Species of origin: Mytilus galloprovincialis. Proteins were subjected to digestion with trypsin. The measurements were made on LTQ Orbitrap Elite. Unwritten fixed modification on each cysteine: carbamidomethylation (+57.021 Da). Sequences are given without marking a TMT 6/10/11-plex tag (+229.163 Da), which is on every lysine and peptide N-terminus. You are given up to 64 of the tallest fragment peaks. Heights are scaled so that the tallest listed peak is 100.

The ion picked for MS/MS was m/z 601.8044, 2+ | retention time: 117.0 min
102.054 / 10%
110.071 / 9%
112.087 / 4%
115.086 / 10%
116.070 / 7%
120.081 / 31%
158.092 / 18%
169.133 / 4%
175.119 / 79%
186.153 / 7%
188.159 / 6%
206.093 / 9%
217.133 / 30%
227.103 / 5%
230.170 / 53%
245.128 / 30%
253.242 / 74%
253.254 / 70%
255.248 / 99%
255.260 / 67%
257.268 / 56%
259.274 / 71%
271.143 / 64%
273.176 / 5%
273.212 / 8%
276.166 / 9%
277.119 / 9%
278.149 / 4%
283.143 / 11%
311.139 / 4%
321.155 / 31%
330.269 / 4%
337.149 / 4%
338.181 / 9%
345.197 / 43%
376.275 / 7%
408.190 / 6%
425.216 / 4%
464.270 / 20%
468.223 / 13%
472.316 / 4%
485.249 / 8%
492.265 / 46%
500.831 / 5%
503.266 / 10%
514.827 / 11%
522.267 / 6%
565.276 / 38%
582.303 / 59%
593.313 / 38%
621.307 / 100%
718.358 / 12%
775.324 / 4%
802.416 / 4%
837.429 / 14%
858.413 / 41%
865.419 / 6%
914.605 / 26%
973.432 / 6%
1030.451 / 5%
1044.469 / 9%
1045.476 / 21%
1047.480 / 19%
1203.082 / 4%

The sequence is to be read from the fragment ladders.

Taking the precursor at m/z 601.8044 with its charge of 2+, we get a neutral mass of 1201.594 Da.

Take water plus a proton (19.018) as the start and read the y series from the C-terminus:
y1 175.119: +156.101 = R
y2 338.181: +163.062 = Y
y3 485.249: +147.068 = F
y4 582.303: +97.054 = P
y6 858.413: +276.110 = a gap consistent with E + F
Intact peptide (MH+) less the final y ion: 344.19 = D with the terminal +229.16

b-ion ladder, read starting at the N-terminus, from a single proton (1.007):
b1 345.197: +344.190 = D with the terminal +229.16
b2 492.265: +147.068 = F
b3 621.307: +129.042 = E
b4 718.358: +97.051 = P
Delta (MH+ - H2O - last b): 466.23 = an open gap

The assignment is DFEPFYR, and calculation gives its mass as 1201.597 Da.

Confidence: very strong, 99%
What each peak is: 102.054 [imm(E)] | 112.087 [imm(R-NH3)] | 120.081 [imm(F)] | 158.092 [y1-NH3] | 175.119 [y1] | 217.133 [PF-CO internal] | 227.103 [EP internal] | 230.170 [cleaved tag] | 245.128 [PF internal] | 277.119 [FE internal] | 283.143 [y4-NH3^2] | 311.139 [FY internal] | 321.155 [y2-NH3] | 338.181 [y2] | 345.197 [b1] | 408.190 [PFY internal] | 464.270 [a2] | 468.223 [y3-NH3] | 485.249 [y3] | 492.265 [b2] | 565.276 [y4-NH3] | 582.303 [y4] | 593.313 [a3] | 621.307 [b3] | 718.358 [b4] | 858.413 [y6]